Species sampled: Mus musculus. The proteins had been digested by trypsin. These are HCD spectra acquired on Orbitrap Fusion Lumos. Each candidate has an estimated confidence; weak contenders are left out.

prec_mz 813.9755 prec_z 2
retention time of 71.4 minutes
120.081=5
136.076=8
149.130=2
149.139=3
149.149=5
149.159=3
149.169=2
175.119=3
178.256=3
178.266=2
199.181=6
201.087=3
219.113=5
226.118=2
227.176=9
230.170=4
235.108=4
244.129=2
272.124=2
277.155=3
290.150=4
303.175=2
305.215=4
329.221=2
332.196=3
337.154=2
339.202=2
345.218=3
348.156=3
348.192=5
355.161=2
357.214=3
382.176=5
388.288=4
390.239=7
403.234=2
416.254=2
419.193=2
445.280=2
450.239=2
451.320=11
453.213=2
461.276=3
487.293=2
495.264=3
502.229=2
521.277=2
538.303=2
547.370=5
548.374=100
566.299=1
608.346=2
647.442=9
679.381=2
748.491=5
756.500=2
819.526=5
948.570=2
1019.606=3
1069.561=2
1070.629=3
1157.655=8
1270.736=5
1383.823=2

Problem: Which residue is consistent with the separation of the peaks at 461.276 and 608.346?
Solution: The gap amounts to 147.070; the matching residue is phenylalanine (F) at residue mass 147.068.

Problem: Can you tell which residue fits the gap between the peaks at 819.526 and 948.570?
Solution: Taking the difference yields 129.044, in agreement with glutamate (E), residue mass 129.043.

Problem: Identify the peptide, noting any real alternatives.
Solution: LLYAFAEATVPK[TMTpro]
Estimated confidence: 99%
Close rivals: none found

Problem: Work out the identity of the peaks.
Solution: {"y2+": 548.374, "y1+": 451.320, "y3+": 647.442, "b2+": 227.176, "imm Y": 136.076, "b3+": 390.239, "a2+": 199.181, "y5+": 819.526, "YAF internal": 382.176, "y4+": 748.491, "LYA internal": 348.192, "AF internal": 219.113, "imm F": 120.081, "intact tag": 305.215, "YA internal": 235.108, "AFA internal": 290.150, "b4+": 461.276, "AE internal": 201.087, "FAE internal": 348.156, "LY internal": 277.155, "LYAF internal": 495.264, "y7+": 1019.606, "YAFA internal": 453.213, "y6+": 948.570, "AFAE internal": 419.193, "AEA internal": 272.124, "b5+": 608.346, "b6+": 679.381}